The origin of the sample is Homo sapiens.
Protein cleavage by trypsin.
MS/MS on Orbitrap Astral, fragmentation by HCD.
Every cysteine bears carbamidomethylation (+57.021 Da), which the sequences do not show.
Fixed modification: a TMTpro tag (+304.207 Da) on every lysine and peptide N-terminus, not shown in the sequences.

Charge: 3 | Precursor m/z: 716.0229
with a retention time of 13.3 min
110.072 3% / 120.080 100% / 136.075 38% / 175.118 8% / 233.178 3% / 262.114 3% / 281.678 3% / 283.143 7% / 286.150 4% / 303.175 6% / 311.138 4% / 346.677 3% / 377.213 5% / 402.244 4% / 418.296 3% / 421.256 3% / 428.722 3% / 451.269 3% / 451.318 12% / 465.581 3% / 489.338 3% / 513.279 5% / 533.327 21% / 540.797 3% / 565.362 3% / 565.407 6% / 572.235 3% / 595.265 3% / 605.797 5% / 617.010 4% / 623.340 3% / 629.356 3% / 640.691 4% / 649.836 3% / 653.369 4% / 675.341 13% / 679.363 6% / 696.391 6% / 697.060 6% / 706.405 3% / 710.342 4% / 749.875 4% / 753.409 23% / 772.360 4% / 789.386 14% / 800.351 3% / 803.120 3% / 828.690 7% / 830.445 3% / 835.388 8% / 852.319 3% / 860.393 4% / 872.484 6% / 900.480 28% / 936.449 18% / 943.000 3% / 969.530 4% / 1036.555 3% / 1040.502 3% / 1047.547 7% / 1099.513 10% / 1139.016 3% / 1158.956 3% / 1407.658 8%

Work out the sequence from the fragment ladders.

The precursor m/z of 716.0229 at charge 3+ translates to a neutral mass of 2145.047 Da.

The y series is read from the C-terminus and starts from water plus a proton (19.018):
y1 175.118: +156.100 = R
y2 303.175: +128.057 = Q
y3 402.244: +99.069 = V
y? 675.341: +273.097 = perhaps C(+57.02) + L/I, or S + W (order unknown)
y? 789.386: +114.045 = N
y? 936.449: +147.063 = F
y? 1099.513: +163.064 = Y
Gap from the last y ion to MH+: 1046.54 = an unresolved gap

b ladder (N-terminus first), start = proton (1.007):
b1 418.296: +417.289 = L/I with the terminal +304.21
b2 533.327: +115.031 = D
b3 696.391: +163.064 = Y
b4 753.409: +57.018 = G
b5 900.480: +147.071 = F
b6 1047.547: +147.067 = F

Together the steps give LDYGFFYFN[273.097]VQR, with each open stretch written as its mass. Any L could be I.

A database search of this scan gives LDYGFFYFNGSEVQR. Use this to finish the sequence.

Gap 273.097 -> GSE (273.096)
Its calculated mass is 2145.049 Da, and the precursor gives 2145.047.

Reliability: 99%
Marked peaks: 175.118 = y1; 303.175 = y2; 402.244 = y3; 675.341 = y6; 789.386 = y7; 936.449 = y8; 1099.513 = y9; 418.296 = b1; 533.327 = b2; 696.391 = b3; 753.409 = b4; 900.480 = b5; 1047.547 = b6; 286.150 = y2-NH3; 513.279 = y4-H2O; 772.360 = y7-NH3; 872.484 = a5; 710.342 = precursor-NH3^3; 283.143 = internal FY-CO; 311.138 = internal FY; 120.080 = Imm-F; 136.075 = Imm-Y